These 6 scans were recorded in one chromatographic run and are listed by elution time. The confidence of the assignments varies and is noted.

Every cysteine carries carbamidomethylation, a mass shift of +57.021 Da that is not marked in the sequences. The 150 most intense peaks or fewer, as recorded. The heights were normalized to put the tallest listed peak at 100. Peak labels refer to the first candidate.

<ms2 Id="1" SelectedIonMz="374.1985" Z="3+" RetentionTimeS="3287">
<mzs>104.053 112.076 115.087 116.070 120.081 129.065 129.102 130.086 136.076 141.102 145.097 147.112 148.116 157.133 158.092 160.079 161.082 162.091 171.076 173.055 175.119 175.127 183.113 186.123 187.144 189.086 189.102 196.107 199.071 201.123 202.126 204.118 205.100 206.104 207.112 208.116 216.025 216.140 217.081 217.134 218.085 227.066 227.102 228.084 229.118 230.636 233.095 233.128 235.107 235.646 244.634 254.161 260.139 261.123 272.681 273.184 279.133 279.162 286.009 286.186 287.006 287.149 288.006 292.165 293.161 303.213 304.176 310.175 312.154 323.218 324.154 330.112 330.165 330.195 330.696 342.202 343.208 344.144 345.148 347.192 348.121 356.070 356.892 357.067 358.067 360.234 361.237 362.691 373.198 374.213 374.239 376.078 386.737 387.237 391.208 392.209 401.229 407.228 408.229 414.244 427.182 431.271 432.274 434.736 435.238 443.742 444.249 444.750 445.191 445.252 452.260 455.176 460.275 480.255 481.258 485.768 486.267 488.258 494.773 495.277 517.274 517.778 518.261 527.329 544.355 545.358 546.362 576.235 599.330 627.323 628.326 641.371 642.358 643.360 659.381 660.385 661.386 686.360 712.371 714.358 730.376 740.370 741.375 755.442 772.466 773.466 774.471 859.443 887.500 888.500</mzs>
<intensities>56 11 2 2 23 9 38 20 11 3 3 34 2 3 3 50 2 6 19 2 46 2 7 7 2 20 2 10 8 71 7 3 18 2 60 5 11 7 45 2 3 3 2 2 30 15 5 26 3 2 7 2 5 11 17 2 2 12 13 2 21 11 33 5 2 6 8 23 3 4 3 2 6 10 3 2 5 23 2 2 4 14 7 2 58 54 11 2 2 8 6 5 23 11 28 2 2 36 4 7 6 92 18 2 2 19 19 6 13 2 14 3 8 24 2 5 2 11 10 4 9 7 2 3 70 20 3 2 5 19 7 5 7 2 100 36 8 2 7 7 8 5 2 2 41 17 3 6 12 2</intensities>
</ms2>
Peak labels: 175.119 (y1 +R), 303.213 (y2 +K), 360.234 (y3 +G), 431.271 (y4 +A), 216.140 (y4(2+)), 544.355 (y5 +L), 272.681 (y5(2+)), 659.381 (y6 +D), 330.195 (y6(2+)), 772.466 (y7 +L), 386.737 (y7(2+)), 887.500 (y8 +D), 444.249 (y8(2+)), 494.773 (y9(2+) +T), 233.095 (b2 +MT), 348.121 (b3 +D), 576.235 (b5 +LD), 158.092 (y1-17), 286.186 (y2-17), 343.208 (y3-17), 414.244 (y4-17), 527.329 (y5-17), 641.371 (y6-18), 642.358 (y6-17), 755.442 (y7-17), 485.768 (y9-18(2+)), 330.112 (b3-18), 205.100 (a2), 312.154 (internal-TDL-18), 330.165 (internal-TDL), 342.202 (internal-LDL), 344.144 (internal-DLD), 445.191 (internal-TDLD), 104.053 (imm M), 206.104 (a2 isotope), 273.184 (y5(2+) isotope), 330.696 (y6(2+) isotope), 345.148 (internal-DLD isotope), 361.237 (y3 isotope), 387.237 (y7(2+) isotope), 432.274 (y4 isotope), 444.750 (y8(2+) isotope), 445.252 (y8(2+) 2nd isotope), 486.267 (y9-18(2+) isotope), 495.277 (y9(2+) isotope), 545.358 (y5 isotope), 546.362 (y5 2nd isotope), 643.360 (y6-17 isotope), 660.385 (y6 isotope), 661.386 (y6 2nd isotope), 773.466 (y7 isotope), 774.471 (y7 2nd isotope), 888.500 (y8 isotope)
Best match: MTDLDLAGKR with an M+1 precursor (70%); alternatively MTDIDLAGKR with an M+1 precursor (25%)
Leucine and isoleucine cannot be told apart here.

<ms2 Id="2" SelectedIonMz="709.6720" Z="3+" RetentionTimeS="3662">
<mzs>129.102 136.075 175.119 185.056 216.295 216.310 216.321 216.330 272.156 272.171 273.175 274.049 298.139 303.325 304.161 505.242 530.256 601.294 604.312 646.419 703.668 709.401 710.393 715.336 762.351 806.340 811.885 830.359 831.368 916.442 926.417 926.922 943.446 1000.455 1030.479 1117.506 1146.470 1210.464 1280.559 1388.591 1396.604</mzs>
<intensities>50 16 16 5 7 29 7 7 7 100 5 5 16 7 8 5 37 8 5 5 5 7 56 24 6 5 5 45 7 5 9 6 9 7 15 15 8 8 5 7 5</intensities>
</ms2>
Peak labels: -
Best match: no reliable match

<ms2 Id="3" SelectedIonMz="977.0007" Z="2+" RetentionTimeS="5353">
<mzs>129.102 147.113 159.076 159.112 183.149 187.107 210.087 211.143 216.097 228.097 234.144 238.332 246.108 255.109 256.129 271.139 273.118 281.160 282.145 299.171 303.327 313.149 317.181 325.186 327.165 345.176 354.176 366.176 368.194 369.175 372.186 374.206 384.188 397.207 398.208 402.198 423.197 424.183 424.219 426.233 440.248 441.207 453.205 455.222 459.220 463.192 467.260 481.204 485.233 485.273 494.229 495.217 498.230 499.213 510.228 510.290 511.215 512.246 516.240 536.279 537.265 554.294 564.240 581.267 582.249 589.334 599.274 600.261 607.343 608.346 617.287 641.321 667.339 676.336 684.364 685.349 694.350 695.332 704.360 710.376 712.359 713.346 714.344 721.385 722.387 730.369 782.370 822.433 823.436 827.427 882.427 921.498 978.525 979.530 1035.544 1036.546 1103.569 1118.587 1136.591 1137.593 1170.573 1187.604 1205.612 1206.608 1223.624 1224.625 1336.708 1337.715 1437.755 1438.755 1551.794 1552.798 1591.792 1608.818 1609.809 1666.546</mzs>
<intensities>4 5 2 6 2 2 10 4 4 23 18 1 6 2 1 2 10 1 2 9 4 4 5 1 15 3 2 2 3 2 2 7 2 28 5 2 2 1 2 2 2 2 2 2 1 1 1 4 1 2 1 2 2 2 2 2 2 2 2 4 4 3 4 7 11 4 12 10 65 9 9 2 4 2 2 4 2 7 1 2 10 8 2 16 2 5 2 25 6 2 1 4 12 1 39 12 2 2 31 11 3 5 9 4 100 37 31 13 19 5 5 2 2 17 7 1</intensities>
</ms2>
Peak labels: 147.113 (y1 +K), 234.144 (y2 +S), 397.207 (y3 +Y), 510.290 (y4 +I), 607.343 (y5 +P), 721.385 (y6 +N), 159.076 (b2 +AS), 246.108 (b3 +S), 345.176 (b4 +V), 402.198 (b5 +G), 516.240 (b6 +N), 617.287 (b7 +T), 129.102 (y1-18), 589.334 (y5-18), 704.360 (y6-17), 228.097 (b3-18), 327.165 (b4-18), 384.188 (b5-18), 498.230 (b6-18), 499.213 (b6-17), 599.274 (b7-18), 600.261 (b7-17), 317.181 (a4), 255.109 (internal-GNT-18), 271.139 (internal-VGN), 273.118 (internal-GNT), 325.186 (internal-NPI), 372.186 (internal-VGNT), 374.206 (internal-PIY), 398.208 (y3 isotope), 608.346 (y5 isotope), 722.387 (y6 isotope)
Best match: ASSVGNTVSSGGVQNPIYSK with an M+1 precursor (90%)
Modifications: none | Stretches of unproven order: A1-S2, V8-Q14

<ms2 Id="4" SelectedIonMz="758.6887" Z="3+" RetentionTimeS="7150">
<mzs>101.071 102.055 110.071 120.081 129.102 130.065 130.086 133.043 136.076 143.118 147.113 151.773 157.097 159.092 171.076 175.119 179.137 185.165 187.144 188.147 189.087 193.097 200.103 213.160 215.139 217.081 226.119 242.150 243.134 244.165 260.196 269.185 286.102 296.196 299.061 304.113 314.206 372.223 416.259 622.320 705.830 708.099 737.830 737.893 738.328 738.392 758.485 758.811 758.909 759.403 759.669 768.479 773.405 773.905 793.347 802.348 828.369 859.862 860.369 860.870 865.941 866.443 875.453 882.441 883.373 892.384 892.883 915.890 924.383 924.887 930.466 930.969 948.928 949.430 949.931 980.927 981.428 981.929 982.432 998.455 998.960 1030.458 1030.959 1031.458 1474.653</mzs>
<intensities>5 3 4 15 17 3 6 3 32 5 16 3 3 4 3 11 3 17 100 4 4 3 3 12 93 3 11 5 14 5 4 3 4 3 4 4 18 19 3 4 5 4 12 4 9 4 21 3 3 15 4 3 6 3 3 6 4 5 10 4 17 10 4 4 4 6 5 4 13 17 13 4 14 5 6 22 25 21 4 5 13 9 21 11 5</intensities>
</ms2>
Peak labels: 147.113 (y1 +K), 260.196 (y2 +L), 622.320 (y5 +CTT), 882.441 (y7 +LM[Oxidation]), 1474.653 (y12), 737.830 (y12(2+)), 802.348 (y13(2+) +E), 859.862 (y14(2+) +D), 924.383 (y15(2+) +E), 980.927 (y16(2+) +L), 1030.458 (y17(2+) +V), 215.139 (b2 +TL), 314.206 (b3 +V), 129.102 (y1-18), 130.086 (y1-17), 705.830 (y12-64(2+)), 793.347 (y13-18(2+)), 892.384 (y15-64(2+)), 948.928 (y16-64(2+)), 998.455 (y17-64(2+)), 296.196 (b3-18), 187.144 (a2), 185.165 (internal-LV-28), 213.160 (internal-LV), 243.134 (internal-LE), 102.055 (imm E), 133.043 (imm C(cam)), 188.147 (a2 isotope), 738.328 (y12(2+) isotope), 860.369 (y14(2+) isotope), 860.870 (y14(2+) 2nd isotope), 892.883 (y15-64(2+) isotope), 924.887 (y15(2+) isotope), 949.430 (y16-64(2+) isotope), 949.931 (y16-64(2+) 2nd isotope), 981.428 (y16(2+) isotope), 981.929 (y16(2+) 2nd isotope), 982.432 (y16(2+) 3rd isotope), 1030.959 (y17(2+) isotope), 1031.458 (y17(2+) 2nd isotope)
Best match: TLVLEDEPETNELM[Oxidation]CTTLK plus a sodium ion in place of a proton (+21.982 Da), site not determined (90%)

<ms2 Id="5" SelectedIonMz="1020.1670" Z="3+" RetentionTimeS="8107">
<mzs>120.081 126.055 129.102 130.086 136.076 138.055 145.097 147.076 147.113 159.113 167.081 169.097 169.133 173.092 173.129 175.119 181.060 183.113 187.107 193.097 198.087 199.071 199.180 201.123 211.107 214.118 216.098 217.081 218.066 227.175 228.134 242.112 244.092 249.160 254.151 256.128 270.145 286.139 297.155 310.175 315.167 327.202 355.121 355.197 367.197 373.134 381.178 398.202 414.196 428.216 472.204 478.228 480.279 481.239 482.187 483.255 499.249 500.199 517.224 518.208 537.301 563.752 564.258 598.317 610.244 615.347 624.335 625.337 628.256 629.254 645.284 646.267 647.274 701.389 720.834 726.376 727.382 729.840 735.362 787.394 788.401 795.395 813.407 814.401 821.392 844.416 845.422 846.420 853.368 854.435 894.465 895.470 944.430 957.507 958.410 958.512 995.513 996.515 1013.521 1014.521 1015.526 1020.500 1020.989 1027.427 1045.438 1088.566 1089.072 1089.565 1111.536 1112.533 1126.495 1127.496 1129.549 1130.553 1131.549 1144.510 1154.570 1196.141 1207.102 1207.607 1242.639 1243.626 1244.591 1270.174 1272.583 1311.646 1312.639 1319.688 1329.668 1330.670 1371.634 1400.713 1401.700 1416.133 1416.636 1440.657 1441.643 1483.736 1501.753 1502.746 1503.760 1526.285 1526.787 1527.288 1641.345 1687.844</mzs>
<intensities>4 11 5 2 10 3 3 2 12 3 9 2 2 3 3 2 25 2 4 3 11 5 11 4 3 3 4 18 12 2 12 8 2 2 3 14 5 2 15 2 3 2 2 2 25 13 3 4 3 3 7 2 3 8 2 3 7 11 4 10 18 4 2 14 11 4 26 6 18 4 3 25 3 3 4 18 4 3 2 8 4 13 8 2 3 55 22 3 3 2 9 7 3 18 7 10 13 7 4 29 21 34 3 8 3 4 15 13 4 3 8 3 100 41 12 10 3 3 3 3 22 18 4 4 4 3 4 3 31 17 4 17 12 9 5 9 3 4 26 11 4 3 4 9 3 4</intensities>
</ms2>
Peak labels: 147.113 (y1 +K), 310.175 (y2 +Y), 367.197 (y3 +G), 480.279 (y4 +I), 537.301 (y5 +G), 624.335 (y6 +S), 787.394 (y7 +Y), 844.416 (y8 +G), 957.507 (y9 +I), 1014.521 (y10 +G), 517.224 (b5), 645.284 (b6 +Q), 129.102 (y1-18), 130.086 (y1-17), 414.196 (y8-17(2+)), 499.249 (y10-17(2+)), 1111.536 (y11-17), 1311.646 (y13-17), 256.128 (b3-18), 500.199 (b5-17), 628.256 (b6-17), 1027.427 (b11-17), 1126.495 (b12-17), 1440.657 (b15-17), 147.076 (a2), 198.087 (internal-GSA-18), 216.098 (internal-GSA), 228.134 (internal-GIG), 242.112 (internal-PGS), 297.155 (internal-VQS-18), 315.167 (internal-VQS), 327.202 (internal-VVQ), 136.076 (imm Y), 625.337 (y6 isotope), 629.254 (b6-17 isotope), 788.401 (y7 isotope), 845.422 (y8 isotope), 846.420 (y8 2nd isotope), 958.512 (y9 isotope), 1015.526 (y10 isotope), 1112.533 (y11-17 isotope), 1127.496 (b12-17 isotope), 1312.639 (y13-17 isotope)
Best match: SSVNEQPGSASVVQSVSSSLNGIGYSGIGYK (90%)
Modifications: none | Stretches of unproven order: S1-E5, P7-N21

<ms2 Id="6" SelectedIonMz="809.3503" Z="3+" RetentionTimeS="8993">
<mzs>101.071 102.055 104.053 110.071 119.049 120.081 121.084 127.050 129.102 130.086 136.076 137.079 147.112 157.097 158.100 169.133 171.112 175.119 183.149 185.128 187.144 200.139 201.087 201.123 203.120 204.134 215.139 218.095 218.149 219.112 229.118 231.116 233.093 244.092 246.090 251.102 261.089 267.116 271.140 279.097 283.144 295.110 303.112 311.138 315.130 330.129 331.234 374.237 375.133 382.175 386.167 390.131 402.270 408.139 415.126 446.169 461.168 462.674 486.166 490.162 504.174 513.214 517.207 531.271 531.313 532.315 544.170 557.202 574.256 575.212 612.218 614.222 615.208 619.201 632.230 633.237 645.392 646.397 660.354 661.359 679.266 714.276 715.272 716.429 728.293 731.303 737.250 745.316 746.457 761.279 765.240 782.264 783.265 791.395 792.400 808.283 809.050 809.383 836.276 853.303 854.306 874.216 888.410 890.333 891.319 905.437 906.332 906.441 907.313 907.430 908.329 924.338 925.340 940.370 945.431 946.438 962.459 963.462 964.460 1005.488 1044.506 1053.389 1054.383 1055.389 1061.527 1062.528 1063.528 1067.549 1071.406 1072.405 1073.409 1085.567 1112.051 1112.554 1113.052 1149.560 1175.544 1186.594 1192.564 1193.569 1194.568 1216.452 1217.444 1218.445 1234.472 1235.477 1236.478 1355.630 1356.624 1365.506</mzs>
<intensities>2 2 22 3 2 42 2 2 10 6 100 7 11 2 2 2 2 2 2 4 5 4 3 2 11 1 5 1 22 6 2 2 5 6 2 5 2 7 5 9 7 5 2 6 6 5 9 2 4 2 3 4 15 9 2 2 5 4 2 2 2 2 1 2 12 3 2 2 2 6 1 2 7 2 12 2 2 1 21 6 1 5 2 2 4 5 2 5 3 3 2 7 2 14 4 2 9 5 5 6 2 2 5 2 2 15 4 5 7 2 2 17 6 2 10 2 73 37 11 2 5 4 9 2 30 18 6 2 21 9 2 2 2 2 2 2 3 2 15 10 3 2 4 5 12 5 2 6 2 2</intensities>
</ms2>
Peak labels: -
Best match: no reliable match

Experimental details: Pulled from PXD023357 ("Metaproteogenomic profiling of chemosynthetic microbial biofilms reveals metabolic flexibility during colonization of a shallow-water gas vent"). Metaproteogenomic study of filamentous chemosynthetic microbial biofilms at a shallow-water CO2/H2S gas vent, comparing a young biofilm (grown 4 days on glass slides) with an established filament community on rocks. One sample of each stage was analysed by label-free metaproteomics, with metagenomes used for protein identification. Conditions of this sample: organism: microbial mat metagenome (Epsilon- and Gammaproteobacteria); material: filamentous microbial biofilm; setting: shallow-water marine gas vent, about 3 m depth; extract: total protein, Laemmli buffer and urea, in-gel trypsin digest; method: label-free nanoLC-MS/MS, C18, Q Exactive HF, data-dependent acquisition. Digestion enzyme: trypsin.